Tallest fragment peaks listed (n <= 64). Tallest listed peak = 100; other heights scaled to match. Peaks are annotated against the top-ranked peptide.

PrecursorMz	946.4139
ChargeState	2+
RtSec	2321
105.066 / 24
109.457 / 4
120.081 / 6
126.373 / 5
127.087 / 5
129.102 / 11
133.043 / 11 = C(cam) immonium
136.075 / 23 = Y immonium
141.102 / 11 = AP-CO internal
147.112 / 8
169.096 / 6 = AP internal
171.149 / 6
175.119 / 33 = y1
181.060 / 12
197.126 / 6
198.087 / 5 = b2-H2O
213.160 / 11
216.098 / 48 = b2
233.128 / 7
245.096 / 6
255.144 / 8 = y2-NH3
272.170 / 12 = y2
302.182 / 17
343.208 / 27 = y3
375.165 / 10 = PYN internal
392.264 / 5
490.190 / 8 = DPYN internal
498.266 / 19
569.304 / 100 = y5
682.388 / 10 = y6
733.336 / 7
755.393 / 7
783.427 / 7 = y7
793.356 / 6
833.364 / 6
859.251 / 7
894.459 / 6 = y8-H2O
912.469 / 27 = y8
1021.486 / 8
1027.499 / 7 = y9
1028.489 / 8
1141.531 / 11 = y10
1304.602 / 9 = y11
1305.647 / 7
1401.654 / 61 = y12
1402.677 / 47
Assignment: SQC(+57.02)DPYNDETLPEAPR
Probability correct: 99%
Mods: carbamidomethylation on C3
Molecular formula: C78H118N22O31S
Calculated mass: 1890.8054 Da
Mass error: +4.1 ppm
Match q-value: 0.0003
Protein: phosphoribosylaminoimidazolesuccinocarboxamide synthase (PHATRDRAFT_56630, B7FS23)
Protein positions: 505-520
Taxon: Phaeodactylum tricornutum
Measured neutral mass: 1890.813 Da

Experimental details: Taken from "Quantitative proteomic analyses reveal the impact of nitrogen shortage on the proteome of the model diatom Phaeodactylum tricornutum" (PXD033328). organism=Phaeodactylum tricornutum. Conditions of this sample: strain: Pt1 CCMP2561; material: cells; time: 7 days. The proteins were cleaved with trypsin. Precursors were fragmented using HCD; instrument: Q Exactive HF.